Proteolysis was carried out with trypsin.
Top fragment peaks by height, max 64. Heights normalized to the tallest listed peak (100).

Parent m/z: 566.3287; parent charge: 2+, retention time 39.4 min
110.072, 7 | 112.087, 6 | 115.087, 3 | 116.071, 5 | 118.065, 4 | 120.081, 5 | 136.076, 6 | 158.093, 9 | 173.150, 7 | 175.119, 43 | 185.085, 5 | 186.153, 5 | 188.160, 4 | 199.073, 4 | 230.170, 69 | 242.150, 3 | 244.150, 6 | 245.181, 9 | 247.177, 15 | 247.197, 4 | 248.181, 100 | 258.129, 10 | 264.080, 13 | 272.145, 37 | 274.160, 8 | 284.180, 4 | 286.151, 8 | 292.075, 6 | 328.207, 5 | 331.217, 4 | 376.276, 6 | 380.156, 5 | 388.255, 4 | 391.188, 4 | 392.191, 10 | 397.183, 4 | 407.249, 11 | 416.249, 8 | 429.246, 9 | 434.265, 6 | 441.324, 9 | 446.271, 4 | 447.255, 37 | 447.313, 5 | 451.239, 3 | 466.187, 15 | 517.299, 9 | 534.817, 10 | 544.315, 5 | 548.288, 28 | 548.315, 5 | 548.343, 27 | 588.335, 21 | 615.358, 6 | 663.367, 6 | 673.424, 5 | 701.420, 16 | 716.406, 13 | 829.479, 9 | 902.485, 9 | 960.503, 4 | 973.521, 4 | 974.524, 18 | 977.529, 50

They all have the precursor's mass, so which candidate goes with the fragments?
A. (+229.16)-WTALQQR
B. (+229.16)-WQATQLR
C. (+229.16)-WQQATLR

Candidate A. b and y ions matched to peaks: 8 for A, 5 for B and 5 for C.

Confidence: 99%
Ion assignments:
m/z 175.119: y1 +R
m/z 615.358: y5
m/z 716.406: y6 +T
m/z 416.249: b1 +(+229.16)-W
m/z 517.299: b2 +T
m/z 588.335: b3 +A
m/z 701.420: b4 +L
m/z 829.479: b5 +Q
m/z 158.093: y1-NH3
m/z 286.151: y2-NH3
m/z 388.255: a1
m/z 673.424: a4
m/z 112.087: imm R-NH3
m/z 230.170: whole tag